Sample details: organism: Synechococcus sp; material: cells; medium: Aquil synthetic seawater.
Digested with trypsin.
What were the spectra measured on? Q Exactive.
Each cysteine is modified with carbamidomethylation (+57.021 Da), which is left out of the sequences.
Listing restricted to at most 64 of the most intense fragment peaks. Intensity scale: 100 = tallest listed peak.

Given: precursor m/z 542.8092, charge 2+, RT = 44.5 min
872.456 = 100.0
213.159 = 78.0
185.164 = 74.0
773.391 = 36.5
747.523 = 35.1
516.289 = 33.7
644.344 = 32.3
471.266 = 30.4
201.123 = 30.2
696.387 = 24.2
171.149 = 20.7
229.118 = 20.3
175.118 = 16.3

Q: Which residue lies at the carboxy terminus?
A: It is arginine (R).

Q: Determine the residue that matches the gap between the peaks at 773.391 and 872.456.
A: Gap of 99.065 observed, consistent with residue mass 99.068 for valine (V).

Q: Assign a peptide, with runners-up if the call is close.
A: LVVEQGVNAR (confidence 0.99)

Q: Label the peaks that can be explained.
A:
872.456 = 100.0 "y(8)"
213.159 = 78.0 "b(2)"
185.164 = 74.0 "a(2)"
773.391 = 36.5 "y(7)"
747.523 = 35.1 "?"
516.289 = 33.7 "y(5)"
644.344 = 32.3 "y(6)"
471.266 = 30.4 "?"
201.123 = 30.2 "int(VE-28)"
696.387 = 24.2 "?"
171.149 = 20.7 "?"
229.118 = 20.3 "int(VE)"
175.118 = 16.3 "y(1)"

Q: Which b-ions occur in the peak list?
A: b2.

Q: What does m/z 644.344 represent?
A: m/z 644.344 is labelled y(6), which refers to the last 6 residues (QGVNAR), charge 1+.

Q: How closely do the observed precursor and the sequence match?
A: Using the theoretical m/z of 542.8091, one obtains an error of +0.2 ppm.